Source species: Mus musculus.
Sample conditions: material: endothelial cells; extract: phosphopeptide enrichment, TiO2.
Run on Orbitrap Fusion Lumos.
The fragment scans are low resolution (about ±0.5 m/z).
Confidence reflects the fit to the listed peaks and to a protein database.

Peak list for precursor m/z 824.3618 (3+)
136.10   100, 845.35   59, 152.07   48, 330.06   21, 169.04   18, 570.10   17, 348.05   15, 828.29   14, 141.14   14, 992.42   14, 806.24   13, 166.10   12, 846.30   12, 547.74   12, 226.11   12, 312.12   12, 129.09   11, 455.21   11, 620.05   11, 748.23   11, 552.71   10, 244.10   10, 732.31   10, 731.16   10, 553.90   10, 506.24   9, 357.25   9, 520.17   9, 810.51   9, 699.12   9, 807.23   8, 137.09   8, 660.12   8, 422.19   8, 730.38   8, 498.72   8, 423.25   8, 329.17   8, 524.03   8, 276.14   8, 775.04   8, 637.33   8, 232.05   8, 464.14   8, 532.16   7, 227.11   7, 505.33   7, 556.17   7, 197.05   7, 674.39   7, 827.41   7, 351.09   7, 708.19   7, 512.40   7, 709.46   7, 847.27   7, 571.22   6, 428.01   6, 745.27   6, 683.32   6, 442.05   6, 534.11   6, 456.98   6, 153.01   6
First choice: APLGT[Phospho]PKT[Phospho]PVLEDFPQNDDEK
Assignment confidence: confident
Molecular formula: C102H161N25O42P2; Calculated mass: 2470.0706 Da; Mass error: -2.8 ppm; Matched intensity: 34%; Backbone bonds with an ion: 9 of 20; Protein match: Condensin complex subunit 2 (Ncaph, Q8C156); Species: Mus musculus
Marked peaks:
136.10   100 = none, 845.35   59 = y7, 152.07   48 = b2-NH3, 330.06   21 = none, 169.04   18 = b2, 570.10   17 = none, 348.05   15 = none, 828.29   14 = y7-NH3 or b8-H3PO4, 141.14   14 = a2, 992.42   14 = y8, 806.24   13 = none, 166.10   12 = none, 846.30   12 = y7+i, 547.74   12 = none, 226.11   12 = none, 312.12   12 = none, 129.09   11 = y1-H2O, 455.21   11 = none, 620.05   11 = y5, 748.23   11 = y6, 552.71   10 = b10-H2O^2, 244.10   10 = none, 732.31   10 = none, 731.16   10 = none, 553.90   10 = none, 506.24   9 = y4, 357.25   9 = none, 520.17   9 = b5, 810.51   9 = none, 699.12   9 = none, 807.23   8 = none, 137.09   8 = none, 660.12   8 = none, 422.19   8 = b5-H3PO4, 730.38   8 = none, 498.72   8 = none, 423.25   8 = none, 329.17   8 = none, 524.03   8 = none, 276.14   8 = y2, 775.04   8 = none, 637.33   8 = none, 232.05   8 = none, 464.14   8 = none, 532.16   7 = none, 227.11   7 = none, 505.33   7 = none, 556.17   7 = none, 197.05   7 = none, 674.39   7 = none, 827.41   7 = none, 351.09   7 = none, 708.19   7 = none, 512.40   7 = none, 709.46   7 = none, 847.27   7 = none, 571.22   6 = none, 428.01   6 = none, 745.27   6 = b7, 683.32   6 = none, 442.05   6 = none, 534.11   6 = none, 456.98   6 = none, 153.01   6 = none